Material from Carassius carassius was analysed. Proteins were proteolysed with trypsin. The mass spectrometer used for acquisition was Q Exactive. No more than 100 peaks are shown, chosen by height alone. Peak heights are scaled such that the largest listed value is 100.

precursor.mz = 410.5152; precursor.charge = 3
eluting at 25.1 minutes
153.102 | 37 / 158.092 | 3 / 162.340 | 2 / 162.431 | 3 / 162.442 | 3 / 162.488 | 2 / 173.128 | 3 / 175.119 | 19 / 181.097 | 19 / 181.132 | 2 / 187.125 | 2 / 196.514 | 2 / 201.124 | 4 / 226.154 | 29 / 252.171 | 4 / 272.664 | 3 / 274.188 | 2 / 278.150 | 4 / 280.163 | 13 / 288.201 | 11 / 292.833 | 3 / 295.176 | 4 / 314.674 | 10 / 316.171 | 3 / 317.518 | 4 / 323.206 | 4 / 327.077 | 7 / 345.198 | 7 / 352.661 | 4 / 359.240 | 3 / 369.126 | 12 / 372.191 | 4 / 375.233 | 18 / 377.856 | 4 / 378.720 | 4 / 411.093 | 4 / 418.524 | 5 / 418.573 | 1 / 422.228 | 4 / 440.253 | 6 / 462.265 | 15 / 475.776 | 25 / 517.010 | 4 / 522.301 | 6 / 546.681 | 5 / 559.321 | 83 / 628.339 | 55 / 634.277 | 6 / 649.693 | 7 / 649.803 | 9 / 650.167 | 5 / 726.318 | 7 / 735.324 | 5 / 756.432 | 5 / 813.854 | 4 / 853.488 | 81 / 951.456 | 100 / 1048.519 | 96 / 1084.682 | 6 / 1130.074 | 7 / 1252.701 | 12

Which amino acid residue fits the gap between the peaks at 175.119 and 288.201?
A residue mass of 113.084, that of leucine or isoleucine (L/I), matches the observed gap of 113.082.

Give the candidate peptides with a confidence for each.
1. T[Phospho]PPKS[Phospho]PSSLR (prob. 99%)

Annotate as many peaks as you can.
158.092 y1-NH3
173.128 SL-CO internal
175.119 y1
181.097 b2-H3PO4
201.124 SL internal
226.154 PK internal
278.150 b3-H3PO4
280.163 y5++
288.201 y2
314.674 y6-H3PO4++
323.206 PPK internal
375.233 y3
377.856 p-H3PO4+++
378.720 y7-H3PO4++
462.265 y4
475.776 y9-H3PO4++
559.321 y5
628.339 y6-H3PO4
726.318 y6
756.432 y7-H3PO4
853.488 y8-H3PO4
951.456 y8
1048.519 y9

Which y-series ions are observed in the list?
y1, y2, y3, y4, y5, y6, y8 and y9.